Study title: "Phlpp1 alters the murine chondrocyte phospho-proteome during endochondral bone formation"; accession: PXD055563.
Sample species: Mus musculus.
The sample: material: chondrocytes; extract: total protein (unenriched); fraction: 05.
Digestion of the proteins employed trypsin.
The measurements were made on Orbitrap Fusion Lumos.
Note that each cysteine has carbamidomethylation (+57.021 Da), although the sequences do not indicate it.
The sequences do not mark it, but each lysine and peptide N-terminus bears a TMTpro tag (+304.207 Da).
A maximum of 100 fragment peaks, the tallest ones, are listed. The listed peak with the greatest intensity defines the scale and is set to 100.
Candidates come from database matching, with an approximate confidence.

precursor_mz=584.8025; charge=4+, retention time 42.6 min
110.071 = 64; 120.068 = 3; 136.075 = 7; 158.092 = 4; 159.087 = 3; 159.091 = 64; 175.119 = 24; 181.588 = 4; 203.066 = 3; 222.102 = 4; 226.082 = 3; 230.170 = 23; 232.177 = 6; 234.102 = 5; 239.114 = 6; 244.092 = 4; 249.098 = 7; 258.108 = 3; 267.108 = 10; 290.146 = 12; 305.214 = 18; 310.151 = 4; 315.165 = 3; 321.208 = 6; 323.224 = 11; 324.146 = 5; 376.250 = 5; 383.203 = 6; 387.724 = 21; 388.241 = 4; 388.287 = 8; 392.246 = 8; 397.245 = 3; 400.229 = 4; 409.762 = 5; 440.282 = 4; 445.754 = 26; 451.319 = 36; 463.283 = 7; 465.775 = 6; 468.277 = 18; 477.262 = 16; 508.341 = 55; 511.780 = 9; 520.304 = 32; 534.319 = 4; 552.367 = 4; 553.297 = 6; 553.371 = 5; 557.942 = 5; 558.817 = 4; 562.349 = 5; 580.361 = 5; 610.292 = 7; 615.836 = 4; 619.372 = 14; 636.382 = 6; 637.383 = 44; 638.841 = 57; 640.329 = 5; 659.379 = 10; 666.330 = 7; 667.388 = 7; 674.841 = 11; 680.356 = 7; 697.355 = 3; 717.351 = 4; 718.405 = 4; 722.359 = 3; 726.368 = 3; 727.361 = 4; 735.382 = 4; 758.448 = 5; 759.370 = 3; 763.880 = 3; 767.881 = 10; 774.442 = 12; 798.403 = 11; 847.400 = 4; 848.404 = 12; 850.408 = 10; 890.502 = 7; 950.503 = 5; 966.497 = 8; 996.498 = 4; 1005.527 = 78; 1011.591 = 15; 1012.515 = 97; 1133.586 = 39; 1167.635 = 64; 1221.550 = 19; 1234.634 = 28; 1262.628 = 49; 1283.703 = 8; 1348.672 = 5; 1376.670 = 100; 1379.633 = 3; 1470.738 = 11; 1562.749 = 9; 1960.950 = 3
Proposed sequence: RSAGVDDQENWHEGK (prob. 99%)
Modifications: only the fixed ones
Mass error: +0.3 ppm
Intensity explained: 52%
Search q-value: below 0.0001
Taxon: Mus musculus
Observed mass: 2335.181 Da
Order taken from the database: R1-V5
Interpreted peaks: 451.319 is y(1) | 508.341 is y(2) | 637.383 is y(3) | 774.442 is y(4) | 387.724 is y(4)(2+) | 666.330 is y(8)(2+) | 388.241 is b(5)(2+) | 890.502 is b(6) | 445.754 is b(6)(2+) | 1005.527 is b(7) | 1133.586 is b(8) | 1262.628 is b(9) | 1376.670 is b(10) | 1562.749 is b(11) | 850.408 is b(12)(2+) | 610.292 is b(13)(3+) | 619.372 is y(3)-H2O | 659.379 is b(4)-NH3 | 758.448 is b(5)-NH3 | 1234.634 is a(9) | 1348.672 is a(10) | 239.114 is internal-HE-CO | 244.092 is internal-DQ | 249.098 is internal-HE-H2O | 258.108 is internal-QE | 267.108 is internal-HE | 315.165 is internal-SAGV | 324.146 is internal-WH | 110.071 is imm. H | 159.091 is imm. W | 305.214 is whole tag